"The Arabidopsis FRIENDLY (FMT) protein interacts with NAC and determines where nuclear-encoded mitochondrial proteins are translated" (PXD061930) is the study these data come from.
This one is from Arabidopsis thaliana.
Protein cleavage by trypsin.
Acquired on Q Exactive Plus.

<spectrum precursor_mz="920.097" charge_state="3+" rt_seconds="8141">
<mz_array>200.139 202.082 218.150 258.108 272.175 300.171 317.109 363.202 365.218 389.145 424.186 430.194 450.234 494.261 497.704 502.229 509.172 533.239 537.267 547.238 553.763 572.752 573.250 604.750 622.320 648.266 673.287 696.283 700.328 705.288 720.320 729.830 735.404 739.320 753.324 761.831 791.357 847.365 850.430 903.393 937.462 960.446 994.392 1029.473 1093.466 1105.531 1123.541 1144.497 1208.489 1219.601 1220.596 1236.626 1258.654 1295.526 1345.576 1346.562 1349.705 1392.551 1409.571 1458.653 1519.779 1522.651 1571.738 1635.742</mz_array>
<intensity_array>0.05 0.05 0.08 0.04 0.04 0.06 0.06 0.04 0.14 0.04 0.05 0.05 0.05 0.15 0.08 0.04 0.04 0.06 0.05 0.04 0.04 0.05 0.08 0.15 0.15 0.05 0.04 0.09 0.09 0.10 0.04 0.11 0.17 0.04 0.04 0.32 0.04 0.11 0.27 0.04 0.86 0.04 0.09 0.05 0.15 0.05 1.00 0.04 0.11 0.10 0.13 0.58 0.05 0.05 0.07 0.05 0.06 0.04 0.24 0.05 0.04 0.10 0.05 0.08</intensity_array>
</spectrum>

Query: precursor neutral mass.
It is 2757.269 Da, since (m/z − 1.00728) × 3 gives that value.

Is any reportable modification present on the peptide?
Yes. To report: oxidation on M7 and oxidation on M8.

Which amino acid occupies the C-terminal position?
Lysine (K)

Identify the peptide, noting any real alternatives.
KSFSSYM[Oxidation]M[Oxidation]VDSNILWSDIQEFAK [0.99]

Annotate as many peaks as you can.
y2-H2O: 200.139
internal SN: 202.082
y2: 218.150
internal QE: 258.108
internal LW-CO: 272.175
internal LW: 300.171
internal DSN: 317.109
b3: 363.202
y3: 365.218
internal WSD: 389.145
b7++: 424.186
internal DSNI: 430.194
b4: 450.234
y4: 494.261
b8++: 497.704
internal LWSD: 502.229
internal M[Oxidation]M[Oxidation]VD: 509.172
b5: 537.267
b9++: 547.238
y9-NH3++: 553.763
b10++: 604.750
y5: 622.320
b11++: 648.266
b12-H2O++: 696.283
b6: 700.328
b12++: 705.288
y6: 735.404
b13-NH3++: 753.324
b13++: 761.831
b7: 847.365
y7: 850.430
y8: 937.462
b8: 994.392
b9-CH4SO: 1029.473
b9: 1093.466
y9-H2O: 1105.531
y9: 1123.541
b10-CH4SO: 1144.497
b10: 1208.489
y10-NH3: 1219.601
y10-NH3 isotope: 1220.596
y10: 1236.626
b11: 1295.526
b12-CH4SO: 1345.576
y11: 1349.705
b12-NH3: 1392.551
b12: 1409.571
b13-CH4SO: 1458.653
b13: 1522.651
b14-CH4SO: 1571.738
b14: 1635.742

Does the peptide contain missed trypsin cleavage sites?
Count: 1. Location: after K1.